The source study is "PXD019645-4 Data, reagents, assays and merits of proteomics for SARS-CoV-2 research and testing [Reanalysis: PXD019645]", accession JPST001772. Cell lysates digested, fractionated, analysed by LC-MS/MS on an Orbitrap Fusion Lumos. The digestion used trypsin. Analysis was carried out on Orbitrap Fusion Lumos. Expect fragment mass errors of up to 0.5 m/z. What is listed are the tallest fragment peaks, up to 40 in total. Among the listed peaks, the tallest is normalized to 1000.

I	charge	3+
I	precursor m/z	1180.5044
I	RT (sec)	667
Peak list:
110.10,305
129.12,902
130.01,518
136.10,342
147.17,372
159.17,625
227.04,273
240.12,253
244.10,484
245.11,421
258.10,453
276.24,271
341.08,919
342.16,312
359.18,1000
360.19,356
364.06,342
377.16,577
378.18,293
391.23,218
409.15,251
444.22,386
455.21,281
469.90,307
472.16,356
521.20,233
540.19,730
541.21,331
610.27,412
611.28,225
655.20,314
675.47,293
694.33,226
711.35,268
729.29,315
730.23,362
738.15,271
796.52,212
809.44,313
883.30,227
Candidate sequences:
1. EDNLKEFDQLDQENDDGWAGAHEEVDYTEK (prob. 0.90)
Elemental formula: C150H215N39O61
Monoisotopic mass: 3538.4921 Da
Precursor mass error: -0.2 ppm
Explained intensity: 59%
Bond coverage: 11 of 29
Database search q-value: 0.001
Stretches of unproven order: E1-N3, K5-E6, F7-Q12, E13-D16, G17-E23, E24-V25
Peak identities: 110.10: H immonium | 129.12: y1-H2O | 136.10: Y immonium | 147.17: y1 | 159.17: W immonium | 227.04: b2-H2O | 276.24: y2 | 341.08: b3-H2O | 359.18: b3 | 360.19: b3 isotope | 377.16: y3 | 455.21: b4-NH3 | 472.16: b4 | 540.19: y4 | 541.21: y4 isotope | 655.20: y5 | 711.35: b6-H2O | 729.29: b6 | 738.15: b12++ | 796.52: y14++ | 883.30: y7